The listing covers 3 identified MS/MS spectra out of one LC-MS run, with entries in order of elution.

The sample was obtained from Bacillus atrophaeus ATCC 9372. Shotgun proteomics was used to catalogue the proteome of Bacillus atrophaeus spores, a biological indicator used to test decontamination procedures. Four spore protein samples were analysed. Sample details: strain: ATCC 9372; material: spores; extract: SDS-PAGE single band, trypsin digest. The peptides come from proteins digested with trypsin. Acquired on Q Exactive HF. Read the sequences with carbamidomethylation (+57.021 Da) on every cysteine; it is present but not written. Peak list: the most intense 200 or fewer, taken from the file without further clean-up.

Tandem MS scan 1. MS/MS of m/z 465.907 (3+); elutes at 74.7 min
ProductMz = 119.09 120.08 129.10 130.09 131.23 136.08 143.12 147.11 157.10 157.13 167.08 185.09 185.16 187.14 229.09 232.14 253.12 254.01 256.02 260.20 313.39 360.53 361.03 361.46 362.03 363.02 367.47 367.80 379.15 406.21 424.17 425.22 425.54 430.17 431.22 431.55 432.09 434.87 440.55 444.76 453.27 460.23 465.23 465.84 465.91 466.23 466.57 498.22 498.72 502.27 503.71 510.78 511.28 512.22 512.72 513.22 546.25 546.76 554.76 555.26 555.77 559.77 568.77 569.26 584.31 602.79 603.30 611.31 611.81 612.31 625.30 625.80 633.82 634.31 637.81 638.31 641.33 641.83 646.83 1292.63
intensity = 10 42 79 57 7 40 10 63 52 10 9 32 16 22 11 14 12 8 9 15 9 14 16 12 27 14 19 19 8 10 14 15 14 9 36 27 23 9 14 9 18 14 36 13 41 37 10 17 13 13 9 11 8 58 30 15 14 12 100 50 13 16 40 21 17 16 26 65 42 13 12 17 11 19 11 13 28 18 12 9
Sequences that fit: {"NNFDLRPAGIIK, carrying a calcium ion in place of two protons (+37.947 Da) at an undetermined site": 0.90}
Source protein: S-adenosylmethionine synthase (metK, A0ABM5M0D9)
Interpreted peaks: 129.10: y1-H2O, 147.11: y1, 512.22: b9^2, 130.09: y1-NH3, 120.08: imm(F), 465.91: precursor^3, 568.77: b10^2, 512.72: b9^2+i, 641.33: y11^2, 187.14: y3^2, 569.26: b10^2+i, 641.83: y11^2+i, 584.31: y10^2, 625.80: b11^2+i, 513.22: b9^2+2i, 260.20: y2, 460.23: precursor-NH3^3, 502.27: y9-NH3^2, 625.30: b11^2, 510.78: y9^2, 229.09: b2, 503.71: b9-NH3^2, 511.28: y9^2+i

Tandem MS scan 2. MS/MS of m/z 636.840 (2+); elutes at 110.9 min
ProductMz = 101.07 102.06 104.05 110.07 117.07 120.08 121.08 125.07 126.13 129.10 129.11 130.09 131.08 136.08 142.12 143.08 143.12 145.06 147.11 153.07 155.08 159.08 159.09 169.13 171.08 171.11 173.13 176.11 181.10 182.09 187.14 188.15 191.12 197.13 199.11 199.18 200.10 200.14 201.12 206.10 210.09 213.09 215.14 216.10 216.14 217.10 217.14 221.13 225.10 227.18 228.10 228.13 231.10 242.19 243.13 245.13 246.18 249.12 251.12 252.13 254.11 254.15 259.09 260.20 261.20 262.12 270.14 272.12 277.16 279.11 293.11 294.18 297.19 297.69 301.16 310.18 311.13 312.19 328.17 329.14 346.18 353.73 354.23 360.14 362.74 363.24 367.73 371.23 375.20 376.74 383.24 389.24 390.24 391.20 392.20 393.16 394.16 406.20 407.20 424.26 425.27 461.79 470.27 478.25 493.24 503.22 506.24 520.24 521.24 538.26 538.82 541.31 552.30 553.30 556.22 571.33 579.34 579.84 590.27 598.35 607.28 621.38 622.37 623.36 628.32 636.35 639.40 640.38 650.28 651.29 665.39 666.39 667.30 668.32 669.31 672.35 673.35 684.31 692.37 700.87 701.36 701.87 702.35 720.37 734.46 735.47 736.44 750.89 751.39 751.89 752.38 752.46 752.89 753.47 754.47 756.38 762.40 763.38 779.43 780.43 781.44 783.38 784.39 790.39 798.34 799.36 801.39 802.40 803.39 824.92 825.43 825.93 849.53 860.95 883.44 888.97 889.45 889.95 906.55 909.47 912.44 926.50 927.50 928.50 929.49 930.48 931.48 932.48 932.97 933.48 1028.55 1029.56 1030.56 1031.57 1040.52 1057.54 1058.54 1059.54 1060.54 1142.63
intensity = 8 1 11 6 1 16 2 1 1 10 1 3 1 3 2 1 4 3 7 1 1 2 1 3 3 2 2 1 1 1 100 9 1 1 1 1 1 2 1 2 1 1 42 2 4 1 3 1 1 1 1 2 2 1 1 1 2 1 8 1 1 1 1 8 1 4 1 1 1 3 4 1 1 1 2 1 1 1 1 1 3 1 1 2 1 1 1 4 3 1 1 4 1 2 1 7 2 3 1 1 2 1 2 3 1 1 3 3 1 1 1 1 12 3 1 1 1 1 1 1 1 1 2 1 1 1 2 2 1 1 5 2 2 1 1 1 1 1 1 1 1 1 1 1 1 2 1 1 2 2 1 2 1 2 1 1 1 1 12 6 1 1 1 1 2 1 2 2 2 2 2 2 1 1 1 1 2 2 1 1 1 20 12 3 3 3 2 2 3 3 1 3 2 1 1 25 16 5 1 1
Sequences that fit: {"TLMFNIYELK selected as M+1": 0.99}
Source protein: Glycerol kinase (glpK, A0ABM5LU50); Residues the ladder does not order: T1-L2
Interpreted peaks: 187.14: a2, 215.14: b2, 1057.54: y8, 926.50: y7, 1058.54: y8+i, 120.08: imm(F), 779.43: y6, 927.50: y7+i, 552.30: y4, 104.05: imm(M), 129.10: y1-H2O, 188.15: a2+i, 260.20: y2, 251.12: internal MF-CO, 393.16: internal MFN, 147.11: y1, 780.43: y6+i, 665.39: y5, 1059.54: y8+2i, 371.23: y3-H2O, 389.24: y3, 262.12: internal FN, 216.14: b2+i, 293.11: internal YE, 406.20: internal IYE, 375.20: internal FNI, 279.11: internal MF, 506.24: internal LMFN, 520.24: internal NIYE, 553.30: y4+i, 346.18: b3, 217.14: internal LM-CO, 130.09: y1-NH3, 928.50: y7+2i, 136.08: imm(Y), 200.14: internal NI-CO, 228.13: internal NI, 394.16: internal MFN+i, 666.39: y5+i, 121.08: imm(F)+i, 391.20: internal NIY, 521.24: internal NIYE+i, 1060.54: y8+3i, 762.40: y6-NH3, 197.13: b2-H2O, 242.19: y2-H2O, 407.20: internal IYE+i, 245.13: internal LM, 252.13: internal MF-CO+i, 590.27: b5-NH3, 277.16: internal IY, 261.20: y2+i, 909.47: y7-NH3, 883.44: b7, 102.06: imm(E), 390.24: y3+i, 607.28: b5, 720.37: b6, 538.26: internal FNIY, 392.20: internal LMF, 1040.52: y8-NH3, 243.13: internal EL, 328.17: b3-H2O

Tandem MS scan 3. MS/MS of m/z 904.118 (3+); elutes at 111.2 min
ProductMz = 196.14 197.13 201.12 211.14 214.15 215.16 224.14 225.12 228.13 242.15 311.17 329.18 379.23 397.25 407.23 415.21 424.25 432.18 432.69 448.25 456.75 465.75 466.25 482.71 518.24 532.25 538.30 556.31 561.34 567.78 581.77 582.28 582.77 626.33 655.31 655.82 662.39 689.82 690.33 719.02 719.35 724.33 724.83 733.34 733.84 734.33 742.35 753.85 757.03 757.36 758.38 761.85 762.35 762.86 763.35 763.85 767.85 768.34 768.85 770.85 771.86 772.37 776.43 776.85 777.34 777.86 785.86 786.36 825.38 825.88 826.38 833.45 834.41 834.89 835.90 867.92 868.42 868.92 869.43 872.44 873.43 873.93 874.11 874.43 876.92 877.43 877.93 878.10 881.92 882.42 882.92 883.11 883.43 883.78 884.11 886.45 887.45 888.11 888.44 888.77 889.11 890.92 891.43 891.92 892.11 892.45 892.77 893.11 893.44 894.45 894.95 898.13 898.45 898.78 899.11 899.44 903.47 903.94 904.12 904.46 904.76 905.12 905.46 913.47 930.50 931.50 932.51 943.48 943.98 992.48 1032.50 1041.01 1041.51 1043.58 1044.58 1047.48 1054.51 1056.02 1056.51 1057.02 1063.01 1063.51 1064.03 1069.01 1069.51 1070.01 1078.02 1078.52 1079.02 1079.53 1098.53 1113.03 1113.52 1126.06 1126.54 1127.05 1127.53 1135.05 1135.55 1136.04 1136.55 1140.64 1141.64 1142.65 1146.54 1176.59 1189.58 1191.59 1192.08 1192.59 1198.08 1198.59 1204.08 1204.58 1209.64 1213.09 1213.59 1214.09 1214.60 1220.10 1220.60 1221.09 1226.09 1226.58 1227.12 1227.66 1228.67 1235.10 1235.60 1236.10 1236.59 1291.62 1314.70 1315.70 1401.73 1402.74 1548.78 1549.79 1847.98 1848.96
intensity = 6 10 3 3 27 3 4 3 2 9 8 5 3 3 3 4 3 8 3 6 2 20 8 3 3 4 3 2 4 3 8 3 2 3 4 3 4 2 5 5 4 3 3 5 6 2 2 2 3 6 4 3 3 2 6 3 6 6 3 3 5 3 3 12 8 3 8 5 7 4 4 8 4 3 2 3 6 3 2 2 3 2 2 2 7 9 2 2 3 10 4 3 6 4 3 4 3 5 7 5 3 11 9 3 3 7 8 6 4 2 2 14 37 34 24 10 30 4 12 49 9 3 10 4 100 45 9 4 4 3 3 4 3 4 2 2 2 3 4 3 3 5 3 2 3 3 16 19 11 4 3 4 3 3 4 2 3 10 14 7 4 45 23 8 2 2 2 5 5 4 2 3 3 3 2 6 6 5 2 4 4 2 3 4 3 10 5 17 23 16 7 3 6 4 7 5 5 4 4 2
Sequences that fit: {"QISINPGDTVVFSSSPIPGNTISVSR with a calcium ion in place of two protons (+37.947 Da); the site is not settled": 0.90}
Source protein: Ribonuclease J (rnj, A0ABM5LVU7)
Interpreted peaks: 930.50: y9, 1140.64: y11, 931.50: y9+i, 898.45: precursor-NH3^3, 898.78: precursor-NH3^3+i, 214.15: a2, 899.11: precursor-NH3^3+2i, 1235.60: y24^2+i, 1141.64: y11+i, 465.75: y9^2, 1078.52: y21^2+i, 1235.10: y24^2, 1236.10: y24^2+2i, 1078.02: y21^2, 898.13: precursor-H2O^3, 1135.55: y22^2+i, 904.12: precursor^3, 1079.02: y21^2+2i, 1227.66: y12, 899.44: precursor-NH3^3+3i, 1135.05: y22^2, 242.15: b2, 932.51: y9+2i, 833.45: y8, 1142.65: y11+2i, 311.17: b3-H2O, 466.25: y9^2+i, 1401.73: y14, 1136.04: y22^2+2i, 1236.59: y24^2+3i, 1314.70: y13, 448.25: y4, 1548.78: y15, 1402.74: y14+i, 329.18: b3, 1228.67: y12+i, 1191.59: y23^2, 1315.70: y13+i, 1079.53: y21^2+3i, 1136.55: y22^2+3i, 1043.58: y10, 1126.54: y22-NH3^2, 1549.79: y15+i, 1847.98: y18, 224.14: b2-H2O, 913.47: y9-NH3, 561.34: y5, 662.39: y6, 538.30: b5-H2O, 211.14: internal PI, 776.43: y7, 1070.01: y21-H2O^2+2i, 1226.09: y24-H2O^2, 215.16: a2+i, 424.25: b4-H2O, 225.12: b2-NH3, 1291.62: b12-H2O, 992.48: y19-NH3^2, 201.12: internal IS, 1069.51: y21-H2O^2+i, 1127.05: y22-NH3^2+i, 456.75: y9-H2O^2, 1069.01: y21-H2O^2, 1044.58: y10+i, 556.31: b5, 1209.64: y12-H2O, 228.13: internal IN